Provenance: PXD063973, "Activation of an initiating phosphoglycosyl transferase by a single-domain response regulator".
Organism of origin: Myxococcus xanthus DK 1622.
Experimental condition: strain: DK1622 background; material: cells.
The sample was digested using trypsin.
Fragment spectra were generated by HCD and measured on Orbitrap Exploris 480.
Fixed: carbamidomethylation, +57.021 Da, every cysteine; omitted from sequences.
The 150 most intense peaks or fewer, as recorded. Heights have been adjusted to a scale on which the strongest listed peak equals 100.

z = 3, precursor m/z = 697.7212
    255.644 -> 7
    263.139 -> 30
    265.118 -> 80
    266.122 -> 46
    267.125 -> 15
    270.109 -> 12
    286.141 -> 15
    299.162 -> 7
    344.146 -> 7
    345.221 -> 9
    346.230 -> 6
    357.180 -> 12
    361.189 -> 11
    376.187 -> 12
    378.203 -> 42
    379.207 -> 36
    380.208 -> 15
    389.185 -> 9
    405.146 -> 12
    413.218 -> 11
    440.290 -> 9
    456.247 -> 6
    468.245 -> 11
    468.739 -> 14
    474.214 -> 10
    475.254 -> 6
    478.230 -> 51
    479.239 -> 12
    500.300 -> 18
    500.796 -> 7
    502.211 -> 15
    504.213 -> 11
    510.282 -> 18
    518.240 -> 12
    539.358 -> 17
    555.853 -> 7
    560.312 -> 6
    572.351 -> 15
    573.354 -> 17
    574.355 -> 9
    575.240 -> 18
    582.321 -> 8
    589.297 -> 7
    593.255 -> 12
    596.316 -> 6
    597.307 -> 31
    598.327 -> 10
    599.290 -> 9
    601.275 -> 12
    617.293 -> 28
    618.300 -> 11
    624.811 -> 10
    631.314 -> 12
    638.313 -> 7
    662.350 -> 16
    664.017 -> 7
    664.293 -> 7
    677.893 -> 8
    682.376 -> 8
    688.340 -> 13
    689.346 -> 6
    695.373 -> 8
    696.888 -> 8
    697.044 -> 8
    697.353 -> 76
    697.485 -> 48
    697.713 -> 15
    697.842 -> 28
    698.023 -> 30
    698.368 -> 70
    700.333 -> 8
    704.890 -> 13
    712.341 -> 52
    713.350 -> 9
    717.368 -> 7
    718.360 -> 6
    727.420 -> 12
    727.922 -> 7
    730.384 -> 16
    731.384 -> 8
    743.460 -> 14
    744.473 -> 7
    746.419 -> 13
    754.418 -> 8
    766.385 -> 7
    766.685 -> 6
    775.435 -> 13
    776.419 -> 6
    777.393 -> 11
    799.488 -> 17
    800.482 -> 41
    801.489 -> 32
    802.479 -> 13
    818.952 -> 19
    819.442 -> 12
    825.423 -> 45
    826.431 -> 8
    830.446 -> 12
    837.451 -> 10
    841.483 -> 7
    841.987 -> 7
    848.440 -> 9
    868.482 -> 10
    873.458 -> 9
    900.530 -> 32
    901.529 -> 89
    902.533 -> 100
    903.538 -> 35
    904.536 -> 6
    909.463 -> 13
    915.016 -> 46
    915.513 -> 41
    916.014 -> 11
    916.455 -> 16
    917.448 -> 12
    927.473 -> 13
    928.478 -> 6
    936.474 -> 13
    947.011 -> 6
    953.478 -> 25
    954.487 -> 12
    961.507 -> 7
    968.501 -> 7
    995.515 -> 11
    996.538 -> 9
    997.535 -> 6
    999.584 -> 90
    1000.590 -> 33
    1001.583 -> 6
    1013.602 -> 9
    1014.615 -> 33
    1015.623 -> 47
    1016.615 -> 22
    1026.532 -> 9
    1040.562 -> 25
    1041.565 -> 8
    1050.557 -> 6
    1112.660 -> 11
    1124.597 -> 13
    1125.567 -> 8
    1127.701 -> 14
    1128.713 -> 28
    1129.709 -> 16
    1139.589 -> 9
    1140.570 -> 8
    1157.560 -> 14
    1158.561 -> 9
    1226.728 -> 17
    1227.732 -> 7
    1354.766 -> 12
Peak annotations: 263.139 is b2 | 500.300 is y9++ | 638.313 is b5 | 677.893 is y12++ | 727.420 is y13++ | 727.922 is y13++ isotope | 841.483 is y15++ | 841.987 is y15++ isotope | 902.533 is y8 | 903.538 is y8 isotope | 904.536 is y8 2nd isotope | 915.016 is y16++ | 915.513 is y16++ isotope | 916.014 is y16++ 2nd isotope | 999.584 is y9 | 1000.590 is y9 isotope | 1112.660 is y10 | 1226.728 is y11 | 1227.732 is y11 isotope | 1354.766 is y12
Putative peptide: YVFDIVQNLPDAQVTLKK (fairly high, 90%)
Monoisotopic mass: 2090.1412 Da; Precursor error: +0.3 ppm; Matched intensity: 19%; Bond coverage: 8 of 17; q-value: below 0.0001; Protein match: Beta sliding clamp (dnaN, Q1DFQ6); Location: 73-90